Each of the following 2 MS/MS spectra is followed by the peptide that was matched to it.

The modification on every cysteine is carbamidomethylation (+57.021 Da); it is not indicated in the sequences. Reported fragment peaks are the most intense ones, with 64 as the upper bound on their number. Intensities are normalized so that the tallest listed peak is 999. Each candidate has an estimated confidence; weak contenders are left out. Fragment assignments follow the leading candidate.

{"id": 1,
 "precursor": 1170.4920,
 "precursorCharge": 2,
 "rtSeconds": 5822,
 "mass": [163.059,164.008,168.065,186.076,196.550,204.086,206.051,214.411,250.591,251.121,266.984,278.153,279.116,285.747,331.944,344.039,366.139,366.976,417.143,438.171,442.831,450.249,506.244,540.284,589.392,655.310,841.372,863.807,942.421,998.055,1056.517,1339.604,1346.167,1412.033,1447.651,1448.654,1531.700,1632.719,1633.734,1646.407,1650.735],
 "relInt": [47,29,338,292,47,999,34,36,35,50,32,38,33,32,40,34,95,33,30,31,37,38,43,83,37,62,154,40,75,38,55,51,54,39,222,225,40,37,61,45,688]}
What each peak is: 278.153 [y2 +MK], 540.284 [y4 +YV], 655.310 [y5 +D], 841.372 [y7 +GE], 942.421 [y8 +T], 279.116 [b2 +MF], 506.244 [b4 +NL], 251.121 [a2], 168.065 [ox HexNAc-2H2O], 186.076 [ox HexNAc-H2O], 204.086 [ox HexNAc], 366.139 [ox HexHexNAc], 1447.651 [Y0], 1650.735 [Y1], 1448.654 [Y0 iso1]
Peptide: MFN[Glycan:HexNAc2Hex3]LTGEDYVMK
How sure: 90%
Competing matches: -

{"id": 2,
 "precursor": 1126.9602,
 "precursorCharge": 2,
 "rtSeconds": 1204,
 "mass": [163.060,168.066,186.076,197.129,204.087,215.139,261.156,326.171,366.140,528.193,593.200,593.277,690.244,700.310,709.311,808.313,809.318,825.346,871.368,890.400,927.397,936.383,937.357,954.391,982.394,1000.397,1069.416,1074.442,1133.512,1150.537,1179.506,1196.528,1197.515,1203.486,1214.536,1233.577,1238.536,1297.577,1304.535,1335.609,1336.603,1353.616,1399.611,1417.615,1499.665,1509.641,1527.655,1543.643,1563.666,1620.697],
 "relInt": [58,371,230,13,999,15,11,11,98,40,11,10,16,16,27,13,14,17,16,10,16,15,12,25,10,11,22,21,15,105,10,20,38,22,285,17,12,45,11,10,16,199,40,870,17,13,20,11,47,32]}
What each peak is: 261.156 [y2 +NK], 871.368 [y7], 1000.397 [y8 +E], 215.139 [b2 +LT], 825.346 [b7], 954.391 [b8 +E], 982.394 [y8-18], 197.129 [b2-18], 326.171 [b3-18], 808.313 [b7-17], 936.383 [b8-18], 937.357 [b8-17], 168.066 [ox HexNAc-2H2O], 186.076 [ox HexNAc-H2O], 204.087 [ox HexNAc], 366.140 [ox HexHexNAc], 528.193 [ox Hex2HexNAc], 709.311 [Y1(2+)], 1214.536 [Y0], 1417.615 [Y1], 1563.666 [Y1+Fuc], 1620.697 [Y2]
Peptide: LTEM[Oxidation]GNYEN[Glycan:HexNAc2Hex3Fuc1]K
How sure: 90%
Competing matches: -

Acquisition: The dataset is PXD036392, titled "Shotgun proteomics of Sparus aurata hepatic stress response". The sample is from Sparus aurata. The proteins had been digested by trypsin. Which instrument? Q Exactive.